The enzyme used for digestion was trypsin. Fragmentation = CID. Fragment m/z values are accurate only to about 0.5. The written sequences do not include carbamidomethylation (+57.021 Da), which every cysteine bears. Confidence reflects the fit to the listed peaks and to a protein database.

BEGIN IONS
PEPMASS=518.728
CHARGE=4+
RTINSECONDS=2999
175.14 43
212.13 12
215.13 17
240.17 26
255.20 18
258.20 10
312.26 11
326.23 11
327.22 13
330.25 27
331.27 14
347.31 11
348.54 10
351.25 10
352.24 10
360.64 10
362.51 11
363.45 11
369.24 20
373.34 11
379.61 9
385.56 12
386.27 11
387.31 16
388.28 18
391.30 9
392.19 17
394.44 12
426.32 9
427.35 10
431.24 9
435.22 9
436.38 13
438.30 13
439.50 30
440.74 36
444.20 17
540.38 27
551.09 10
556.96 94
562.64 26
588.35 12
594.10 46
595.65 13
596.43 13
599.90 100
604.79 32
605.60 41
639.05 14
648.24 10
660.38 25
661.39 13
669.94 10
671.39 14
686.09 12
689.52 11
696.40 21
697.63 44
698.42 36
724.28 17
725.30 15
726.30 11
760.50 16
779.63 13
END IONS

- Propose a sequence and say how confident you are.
  1. EQEQYGEEAHTVMNHNR (99%)

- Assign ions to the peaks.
  - 175.14: y1
- 240.17: b2-18
- 258.20: b2
- 369.24: b3-18
- 387.31: b3
- 426.32: y3
- 540.38: y4 or y9^2
- 604.79: y10^2
- 660.38: b5-18 or y11-18^2
- 671.39: y5
- 697.63: y12^2
- 779.63: y13^2

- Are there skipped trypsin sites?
  No missed cleavages.

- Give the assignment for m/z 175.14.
  The peak at m/z 175.14 is y1: the last residue (R), charge 1+.